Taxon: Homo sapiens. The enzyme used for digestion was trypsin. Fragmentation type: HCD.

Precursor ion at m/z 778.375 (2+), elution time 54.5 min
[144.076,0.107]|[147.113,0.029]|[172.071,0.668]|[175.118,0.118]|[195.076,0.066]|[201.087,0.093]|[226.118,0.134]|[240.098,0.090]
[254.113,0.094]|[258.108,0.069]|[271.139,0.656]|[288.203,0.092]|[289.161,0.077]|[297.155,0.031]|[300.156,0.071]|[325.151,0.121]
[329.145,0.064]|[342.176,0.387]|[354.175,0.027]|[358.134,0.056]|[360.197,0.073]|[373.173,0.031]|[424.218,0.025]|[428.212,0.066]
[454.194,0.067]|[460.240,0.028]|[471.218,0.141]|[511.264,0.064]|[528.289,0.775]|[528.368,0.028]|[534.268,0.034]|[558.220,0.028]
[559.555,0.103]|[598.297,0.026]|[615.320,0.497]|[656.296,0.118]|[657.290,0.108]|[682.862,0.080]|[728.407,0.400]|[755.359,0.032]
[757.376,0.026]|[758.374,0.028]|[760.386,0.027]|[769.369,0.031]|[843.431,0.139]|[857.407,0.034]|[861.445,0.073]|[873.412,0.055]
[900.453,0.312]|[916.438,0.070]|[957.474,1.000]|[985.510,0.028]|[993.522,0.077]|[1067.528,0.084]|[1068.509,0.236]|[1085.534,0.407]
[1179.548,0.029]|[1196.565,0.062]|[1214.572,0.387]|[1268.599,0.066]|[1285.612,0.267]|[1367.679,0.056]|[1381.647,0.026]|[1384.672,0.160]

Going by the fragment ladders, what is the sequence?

The precursor ion at m/z 778.375 carries charge 2+, so its neutral mass is 1554.735 Da.

y series (read from the C-terminus; start 19.018, water plus a proton):
y1 175.118: +156.100 = R
y2 289.161: +114.043 = N
y3 360.197: +71.036 = A
y5 528.289: +168.092 = a gap that may be A + P (this step gives no order)
y6 615.320: +87.031 = S
y7 728.407: +113.087 = L/I
y8 843.431: +115.024 = D
y9 900.453: +57.022 = G
y10 957.474: +57.021 = G
y11 1085.534: +128.060 = Q
y12 1214.572: +129.038 = E
y13 1285.612: +71.040 = A
y14 1384.672: +99.060 = V
From the last y ion to the intact peptide (MH+): 171.07 = a gap that may be G + N (this step gives no order)

b-ion series, N-terminus onward, starting at 1.007 (a proton):
b? 172.071: +171.064 = a gap that may be G + N (this step gives no order)
b? 271.139: +99.068 = V
b? 342.176: +71.037 = A
b? 471.218: +129.042 = E
b? 656.296: +185.078 = a gap that may be A + N, or G + Q (this step gives no order)

Combined: {171.064}VAEQGGDLS{168.092}ANR. These steps give only the mass of each gap. L is written for L/I.

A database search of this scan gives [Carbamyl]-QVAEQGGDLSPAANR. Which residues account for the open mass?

171.064 Da is [Carbamyl]-Q, whose residues add up to 171.064.
168.092 Da is PA, whose residues add up to 168.090.
Whole peptide: calculated 1554.739 Da, measured 1554.735.

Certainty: 0.99
Assigned peaks: a1 at 144.076; b1 at 172.071; y1 at 175.118; int. AE at 201.087; int. EQ-H2O at 240.098; b2-NH3 at 254.113; int. EQ at 258.108; b2 at 271.139; y2 at 289.161; int. VAE at 300.156; b3-NH3 at 325.151; int. AEQ at 329.145; b3 at 342.176; int. PAAN at 354.175; int. QGGD at 358.134; y3 at 360.197; int. GDLS at 373.173; int. VAEQ at 428.212; b4-NH3 at 454.194; b4 at 471.218; y5-NH3 at 511.264; y5 at 528.289; y11-H2O++ at 534.268; y6-NH3 at 598.297; y6 at 615.320; b6 at 656.296; y7 at 728.407; precursor-H2O++ at 769.369; y8 at 843.431; y9 at 900.453; y10 at 957.474; y11-H2O at 1067.528; y11-NH3 at 1068.509; y11 at 1085.534; y12 at 1214.572; y13 at 1285.612; y14 at 1384.672